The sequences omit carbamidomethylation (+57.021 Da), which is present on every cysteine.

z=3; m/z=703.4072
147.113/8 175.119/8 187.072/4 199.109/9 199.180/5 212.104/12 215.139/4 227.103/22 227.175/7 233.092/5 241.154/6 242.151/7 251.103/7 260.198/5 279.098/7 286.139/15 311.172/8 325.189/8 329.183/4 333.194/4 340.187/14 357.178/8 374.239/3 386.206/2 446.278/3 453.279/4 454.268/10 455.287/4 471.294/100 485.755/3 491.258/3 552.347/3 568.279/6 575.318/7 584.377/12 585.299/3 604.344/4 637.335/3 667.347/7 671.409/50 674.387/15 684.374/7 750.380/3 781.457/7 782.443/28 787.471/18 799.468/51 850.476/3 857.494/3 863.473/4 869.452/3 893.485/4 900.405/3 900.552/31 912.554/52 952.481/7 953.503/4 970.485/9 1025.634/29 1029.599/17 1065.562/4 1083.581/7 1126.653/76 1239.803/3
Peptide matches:
- GDLAGK(carb)VGQTLLLQSLPNLK - high
Mods: carbamylation on K6
Chemical formula: C93H162N26O29
Intensity explained: 61%
Cleavages seen: 15 of 19
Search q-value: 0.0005
From protein: Cytosol aminopeptidase (pepA, O68822)
Observed mass: 2107.200 Da
Peak assignments: 147.113 [y1], 199.180 [int(LL-CO)], 212.104 [int(PN)], 215.139 [int(TL)], 227.175 [int(LL)], 242.151 [int(LQ)], 260.198 [y2], 286.139 [b3], 325.189 [int(LPN)], 329.183 [a4], 357.178 [b4], 374.239 [y3], 386.206 [int(VGQT)], 454.268 [y4-NH3], 471.294 [y4], 485.755 [b10++], 568.279 [b6-NH3], 584.377 [y5], 585.299 [b6], 667.347 [b7-NH3], 671.409 [y6], 684.374 [b7], 781.457 [y7-H2O], 782.443 [y7-NH3], 799.468 [y7], 869.452 [b9], 912.554 [y8], 952.481 [b10-H2O], 970.485 [b10], 1025.634 [y9], 1065.562 [b11-H2O], 1083.581 [b11]

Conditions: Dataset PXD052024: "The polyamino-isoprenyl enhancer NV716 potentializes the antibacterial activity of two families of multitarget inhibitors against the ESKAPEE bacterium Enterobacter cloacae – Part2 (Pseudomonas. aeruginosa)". The sample material stems from Pseudomonas aeruginosa BWHPSA046. Sample details: strain: PAO1; material: total cell lysate; extract: streptavidin enrichment of desthiobiotin-clicked proteins. The proteins were cleaved with trypsin. The data come from Q Exactive Plus. Charge deconvolution was applied to those fragments whose charge was readable.